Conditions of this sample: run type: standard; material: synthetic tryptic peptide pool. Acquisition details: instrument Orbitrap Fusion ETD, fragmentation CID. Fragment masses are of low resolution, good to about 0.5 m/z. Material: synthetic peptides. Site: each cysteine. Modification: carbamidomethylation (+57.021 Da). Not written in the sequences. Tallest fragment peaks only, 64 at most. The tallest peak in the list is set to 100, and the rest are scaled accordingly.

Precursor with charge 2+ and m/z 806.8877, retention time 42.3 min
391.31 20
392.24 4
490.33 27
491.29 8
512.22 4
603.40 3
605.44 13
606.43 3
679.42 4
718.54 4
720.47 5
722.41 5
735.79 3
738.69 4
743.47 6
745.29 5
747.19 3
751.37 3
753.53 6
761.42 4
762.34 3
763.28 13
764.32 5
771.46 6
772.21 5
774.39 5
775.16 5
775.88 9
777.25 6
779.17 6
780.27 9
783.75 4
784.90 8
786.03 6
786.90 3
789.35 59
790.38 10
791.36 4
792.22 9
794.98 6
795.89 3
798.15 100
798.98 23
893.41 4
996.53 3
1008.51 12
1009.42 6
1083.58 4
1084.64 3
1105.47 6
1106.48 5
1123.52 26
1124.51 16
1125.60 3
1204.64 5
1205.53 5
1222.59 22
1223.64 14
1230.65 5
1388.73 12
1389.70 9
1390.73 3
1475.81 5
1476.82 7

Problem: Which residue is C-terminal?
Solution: Lysine (K).

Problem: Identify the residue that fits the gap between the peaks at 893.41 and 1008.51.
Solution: Gap: 115.10 | Match: aspartate (D) | Residue mass: 115.03

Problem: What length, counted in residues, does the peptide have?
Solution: Residue count: 14.

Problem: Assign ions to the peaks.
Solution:
- y3, 391.31
- y4, 490.33
- y5, 605.44
- y6, 720.47
- y8, 996.53
- y9, 1083.58
- y10, 1230.65
- y12, 1388.73
- y13, 1475.81
- b7, 780.27
- b8, 893.41
- b9, 1008.51
- b10, 1123.52
- b11, 1222.59
- b5-H2O, 512.22
- b10-H2O, 1105.47
- b11-H2O, 1204.64
- parent-H2O²⁺, 798.15
- y3+i, 392.24
- y4+i, 491.29
- y5+i, 606.43
- b9+i, 1009.42
- y9+i, 1084.64
- b10-H2O+i, 1106.48
- b10+i, 1124.51
- b11-H2O+i, 1205.53
- b11+i, 1223.64
- y12+i, 1389.70

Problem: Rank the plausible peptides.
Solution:
1. HSGTFSYLDDVPFK 0.99